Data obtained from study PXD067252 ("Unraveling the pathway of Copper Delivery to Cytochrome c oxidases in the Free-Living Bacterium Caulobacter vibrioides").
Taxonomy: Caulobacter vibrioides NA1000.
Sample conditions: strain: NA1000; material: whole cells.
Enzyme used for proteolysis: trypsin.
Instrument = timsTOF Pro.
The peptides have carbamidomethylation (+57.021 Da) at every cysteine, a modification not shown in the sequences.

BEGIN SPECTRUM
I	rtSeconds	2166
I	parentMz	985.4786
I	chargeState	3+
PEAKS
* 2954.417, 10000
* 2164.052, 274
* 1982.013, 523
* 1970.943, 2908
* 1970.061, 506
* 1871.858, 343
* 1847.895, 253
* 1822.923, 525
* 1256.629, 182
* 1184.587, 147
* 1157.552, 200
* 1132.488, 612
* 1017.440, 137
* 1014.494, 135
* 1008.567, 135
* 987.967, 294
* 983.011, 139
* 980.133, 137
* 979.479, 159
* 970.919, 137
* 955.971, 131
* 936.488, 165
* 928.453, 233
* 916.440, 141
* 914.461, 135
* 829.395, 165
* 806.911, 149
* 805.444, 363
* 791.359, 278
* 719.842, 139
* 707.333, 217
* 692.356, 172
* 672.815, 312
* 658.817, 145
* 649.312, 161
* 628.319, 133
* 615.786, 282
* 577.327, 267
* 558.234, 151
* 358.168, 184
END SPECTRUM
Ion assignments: b10-NH3++ (558.234); y6 (577.327); y12++ (628.319); y7 (692.356); b13++ (707.333); b7 (791.359); y8 (805.444); y16++ (806.911); y9 (936.488); parent-H2O+++ (979.479); b10 (1132.488); y11 (1184.587); y18 (1822.923); b18 (1871.858); y21 (2164.052); parent (2954.417)
Peptide: AVAYDRDPEDPIATGQATFMLDSSAGKK
P(correct): 0.90
Could also be: none
PTMs: none
Precursor error: +0.4 ppm
Bonds covered: 11 of 27
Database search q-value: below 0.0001
Protein: PaaI-family thioesterase (CCNA_03760, A0A0H3CE86)
Location: 119-146
Observed mass: 2953.414 Da